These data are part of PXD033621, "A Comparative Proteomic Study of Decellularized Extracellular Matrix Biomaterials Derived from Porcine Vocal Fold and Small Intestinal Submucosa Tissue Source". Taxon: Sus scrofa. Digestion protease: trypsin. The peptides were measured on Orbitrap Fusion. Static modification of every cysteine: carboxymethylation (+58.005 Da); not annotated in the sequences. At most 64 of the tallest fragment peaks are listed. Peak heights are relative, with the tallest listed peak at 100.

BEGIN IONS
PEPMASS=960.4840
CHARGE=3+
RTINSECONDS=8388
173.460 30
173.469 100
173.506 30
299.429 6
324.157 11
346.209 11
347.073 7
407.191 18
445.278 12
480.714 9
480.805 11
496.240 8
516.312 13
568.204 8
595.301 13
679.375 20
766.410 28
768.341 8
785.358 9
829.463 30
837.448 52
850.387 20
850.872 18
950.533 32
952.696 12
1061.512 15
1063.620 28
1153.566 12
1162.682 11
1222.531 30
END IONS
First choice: EAILNDEIYCPPETAVLLASYAVQAK (strong)
Chemical formula: C129H203N29O43S; Calculated monoisotopic mass: 2878.4310 Da; Precursor mass error: -0.3 ppm; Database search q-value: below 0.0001; Measured neutral mass: 2878.430 Da
Annotation:
* 346.209 = y3 +QAK
* 445.278 = y4 +V
* 516.312 = y5 +A
* 679.375 = y6 +Y
* 766.410 = y7 +S
* 837.448 = y8 +A
* 950.533 = y9 +L
* 1063.620 = y10 +L
* 1162.682 = y11 +V
* 829.463 = y16(2+)
* 785.358 = b7
* 1061.512 = b9 +IY
* 1222.531 = b10 +C
* 768.341 = b7-NH3
* 324.157 = int(PPE)
* 496.240 = int(PPETA)